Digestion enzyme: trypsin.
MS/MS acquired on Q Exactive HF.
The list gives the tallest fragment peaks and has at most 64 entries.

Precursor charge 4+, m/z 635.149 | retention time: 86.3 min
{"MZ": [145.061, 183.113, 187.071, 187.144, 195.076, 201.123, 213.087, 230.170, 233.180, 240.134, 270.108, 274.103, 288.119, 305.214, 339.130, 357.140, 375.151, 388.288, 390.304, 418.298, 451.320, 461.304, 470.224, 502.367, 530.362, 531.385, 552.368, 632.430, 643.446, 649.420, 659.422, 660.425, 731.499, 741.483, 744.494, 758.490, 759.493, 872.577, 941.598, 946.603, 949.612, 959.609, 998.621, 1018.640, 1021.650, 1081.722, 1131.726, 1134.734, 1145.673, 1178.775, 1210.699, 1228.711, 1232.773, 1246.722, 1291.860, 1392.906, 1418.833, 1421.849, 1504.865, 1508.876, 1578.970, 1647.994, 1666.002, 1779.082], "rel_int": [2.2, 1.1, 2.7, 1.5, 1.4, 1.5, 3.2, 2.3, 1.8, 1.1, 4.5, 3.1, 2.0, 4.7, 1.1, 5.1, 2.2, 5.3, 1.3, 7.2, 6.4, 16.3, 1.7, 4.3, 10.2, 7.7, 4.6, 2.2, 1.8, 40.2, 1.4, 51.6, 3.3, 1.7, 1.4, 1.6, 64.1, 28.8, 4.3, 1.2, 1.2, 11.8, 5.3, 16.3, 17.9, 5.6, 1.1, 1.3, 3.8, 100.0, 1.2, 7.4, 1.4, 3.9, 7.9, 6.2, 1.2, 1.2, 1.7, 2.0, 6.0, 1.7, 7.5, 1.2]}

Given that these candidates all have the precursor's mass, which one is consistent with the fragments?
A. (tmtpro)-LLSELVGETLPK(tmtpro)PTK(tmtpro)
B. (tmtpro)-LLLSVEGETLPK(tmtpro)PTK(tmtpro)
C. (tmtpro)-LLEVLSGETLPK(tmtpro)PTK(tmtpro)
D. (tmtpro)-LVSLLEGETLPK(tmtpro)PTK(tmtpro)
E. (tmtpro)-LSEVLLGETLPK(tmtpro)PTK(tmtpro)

Answer: C

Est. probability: 0.99
Identified fragments:
1178.775 y5
759.493 b4
660.425 b3
649.420 y3
872.577 b5
959.609 b6
530.362 int. PK(tmtpro)
1291.860 y6
531.385 b2
1666.002 y10
1228.711 b9-H2O
418.298 b1
451.320 y1
1392.906 y7
1578.970 y9
1081.722 y4
998.621 b7-H2O
305.214 tag ion
552.368 y2
270.108 int. GET-H2O
502.367 int. PK(tmtpro)-CO
941.598 b6-H2O
1246.722 b9
1145.673 b8
731.499 a4
274.103 int. SGE
187.071 int. GE
632.430 a3
375.151 int. SGET
145.061 int. SG
288.119 int. GET
643.446 int. LPK(tmtpro)
741.483 b4-H2O
1647.994 y10-H2O
201.123 int. LS
744.494 int. TLPK(tmtpro)
390.304 a1
1779.082 y11
183.113 int. LS-H2O